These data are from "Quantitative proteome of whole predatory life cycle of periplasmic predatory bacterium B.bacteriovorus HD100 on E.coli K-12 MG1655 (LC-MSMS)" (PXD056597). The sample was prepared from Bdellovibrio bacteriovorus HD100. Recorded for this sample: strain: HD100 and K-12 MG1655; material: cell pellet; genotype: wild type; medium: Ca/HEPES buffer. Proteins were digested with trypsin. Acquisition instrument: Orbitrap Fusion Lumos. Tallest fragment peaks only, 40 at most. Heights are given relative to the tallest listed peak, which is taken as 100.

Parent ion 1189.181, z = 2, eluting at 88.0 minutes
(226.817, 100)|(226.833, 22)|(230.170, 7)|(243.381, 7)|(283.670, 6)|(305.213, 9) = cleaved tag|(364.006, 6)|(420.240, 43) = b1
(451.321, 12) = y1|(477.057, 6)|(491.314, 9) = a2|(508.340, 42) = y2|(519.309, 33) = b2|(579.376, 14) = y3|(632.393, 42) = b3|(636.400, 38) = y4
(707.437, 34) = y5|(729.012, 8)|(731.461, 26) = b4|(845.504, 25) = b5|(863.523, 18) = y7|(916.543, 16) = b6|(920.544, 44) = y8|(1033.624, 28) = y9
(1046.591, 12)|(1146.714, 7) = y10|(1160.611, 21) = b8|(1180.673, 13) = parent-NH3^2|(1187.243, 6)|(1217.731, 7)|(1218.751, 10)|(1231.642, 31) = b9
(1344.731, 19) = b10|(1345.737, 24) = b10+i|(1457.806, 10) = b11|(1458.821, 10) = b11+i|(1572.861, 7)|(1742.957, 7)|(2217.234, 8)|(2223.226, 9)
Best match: [TMTpro]-DVIVNAEDAIIGGVAGAGK[TMTpro] [very strong]
Modified residues: a TMTpro tag on the N-terminus and a TMTpro tag on K19
Formula: C92[13C]14H179N23[15N]4O33
Calculated monoisotopic mass: 2376.3510 Da
Intensity explained: 71%
Backbone bonds with an ion: 16 of 18
Protein: Acyl-coenzyme A dehydrogenase (Bd2174, Q6ML47)
Location: 352-370
Protein's organism: Bdellovibrio bacteriovorus
Residues the ladder does not order: E7-D8, G13-V14